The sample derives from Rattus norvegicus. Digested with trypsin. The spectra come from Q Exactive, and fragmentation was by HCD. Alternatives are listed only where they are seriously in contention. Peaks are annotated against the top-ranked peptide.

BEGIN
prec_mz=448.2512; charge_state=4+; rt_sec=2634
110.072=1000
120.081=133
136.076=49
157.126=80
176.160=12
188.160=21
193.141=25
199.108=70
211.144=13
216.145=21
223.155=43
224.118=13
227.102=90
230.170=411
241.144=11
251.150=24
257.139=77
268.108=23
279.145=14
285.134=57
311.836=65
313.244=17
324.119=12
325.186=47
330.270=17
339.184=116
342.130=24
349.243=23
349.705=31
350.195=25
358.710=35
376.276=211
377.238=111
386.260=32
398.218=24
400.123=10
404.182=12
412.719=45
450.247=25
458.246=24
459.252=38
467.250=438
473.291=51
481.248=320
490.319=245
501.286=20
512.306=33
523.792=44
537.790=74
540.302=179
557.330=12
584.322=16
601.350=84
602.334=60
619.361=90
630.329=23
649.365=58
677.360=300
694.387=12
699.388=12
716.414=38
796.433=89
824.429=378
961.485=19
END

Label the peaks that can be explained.
376.276 (y1 +K[TMT6plex]), 490.319 (y2 +N), 619.361 (y3 +E), 716.414 (y4 +P), 358.710 (y4++), 377.238 (b1 +[TMT6plex]-F), 540.302 (b2 +Y), 677.360 (b3 +H), 339.184 (b3++), 824.429 (b4 +F), 412.719 (b4++), 961.485 (b5 +H), 481.248 (b5++), 537.790 (b6++ +L), 473.291 (y2-NH3), 601.350 (y3-H2O), 602.334 (y3-NH3), 699.388 (y4-NH3), 349.705 (y4-H2O++), 350.195 (y4-NH3++), 349.243 (a1), 512.306 (a2), 649.365 (a3), 796.433 (a4), 199.108 (int PE-CO), 211.144 (int LP), 223.155 (int HL-CO), 227.102 (int PE), 251.150 (int HL), 257.139 (int HF-CO), 285.134 (int HF), 398.218 (int FHL), 110.072 (H immonium), 120.081 (F immonium), 136.076 (Y immonium), 230.170 (tag ion)

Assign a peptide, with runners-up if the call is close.
[TMT6plex]-FYHFHLPENK[TMT6plex]
Estimated confidence: very high

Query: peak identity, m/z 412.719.
m/z 412.719: b4++, the first 4 residues (FYHF), charge 2+.

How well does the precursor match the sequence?
A theoretical m/z of 448.2502 puts the error at +2.2 ppm.

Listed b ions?
b1, b2, b3, b4, b5 and b6.

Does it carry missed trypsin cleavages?
None were missed.